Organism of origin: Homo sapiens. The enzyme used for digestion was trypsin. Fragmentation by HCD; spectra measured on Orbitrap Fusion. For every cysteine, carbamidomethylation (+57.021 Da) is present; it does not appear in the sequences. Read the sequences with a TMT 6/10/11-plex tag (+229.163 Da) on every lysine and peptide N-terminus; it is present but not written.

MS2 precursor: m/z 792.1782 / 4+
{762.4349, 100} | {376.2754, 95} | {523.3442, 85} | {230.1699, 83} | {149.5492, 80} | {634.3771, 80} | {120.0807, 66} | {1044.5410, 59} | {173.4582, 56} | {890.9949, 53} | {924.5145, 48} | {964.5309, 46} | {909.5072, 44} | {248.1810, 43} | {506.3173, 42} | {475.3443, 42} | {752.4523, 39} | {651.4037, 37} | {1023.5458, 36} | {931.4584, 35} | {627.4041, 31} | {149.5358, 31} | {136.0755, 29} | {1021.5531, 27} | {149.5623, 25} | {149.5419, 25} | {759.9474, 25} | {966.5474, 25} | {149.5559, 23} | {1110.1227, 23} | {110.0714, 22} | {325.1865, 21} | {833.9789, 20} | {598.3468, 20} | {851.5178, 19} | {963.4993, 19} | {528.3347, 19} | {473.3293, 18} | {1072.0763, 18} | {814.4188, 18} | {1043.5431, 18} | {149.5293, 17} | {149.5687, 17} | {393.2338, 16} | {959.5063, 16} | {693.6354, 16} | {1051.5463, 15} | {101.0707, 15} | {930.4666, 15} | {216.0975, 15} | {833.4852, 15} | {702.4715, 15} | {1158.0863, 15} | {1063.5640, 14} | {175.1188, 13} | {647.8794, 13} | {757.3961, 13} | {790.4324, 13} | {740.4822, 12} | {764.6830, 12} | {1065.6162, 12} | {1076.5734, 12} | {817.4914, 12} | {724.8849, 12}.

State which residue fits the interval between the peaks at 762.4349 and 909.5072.
A difference of 147.0723 is observed; it matches phenylalanine (F), residue mass 147.0684.

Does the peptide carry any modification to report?
None.

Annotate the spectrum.
376.2754 (y(1) +K); 523.3442 (y(2) +F); 651.4037 (y(3) +Q); 752.4523 (y(4) +T); 851.5178 (y(5) +V); 966.5474 (y(6) +D); 1065.6162 (y(7) +V); 833.4852 (y(10)²⁺ +ENK); 890.9949 (y(11)²⁺ +D); 964.5309 (y(12)²⁺ +F); 1021.5531 (y(13)²⁺ +N); 1072.0763 (y(14)²⁺ +T); 393.2338 (b(1) +Y); 506.3173 (b(2) +L); 634.3771 (b(3) +Q); 762.4349 (b(4) +Q); 909.5072 (b(5) +F); 1023.5458 (b(6) +N); 1158.0863 (b(15)²⁺); 1063.5640 (y(14)-NH3²⁺); 216.0975 (int. NT); 101.0707 (immonium Q); 120.0807 (immonium F); 136.0755 (immonium Y); 230.1699 (whole tag)

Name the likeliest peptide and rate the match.
YLQQFNTNFDENKVDVTQFK (near certain, 99%)

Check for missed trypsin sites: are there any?
1 left uncut: after K13.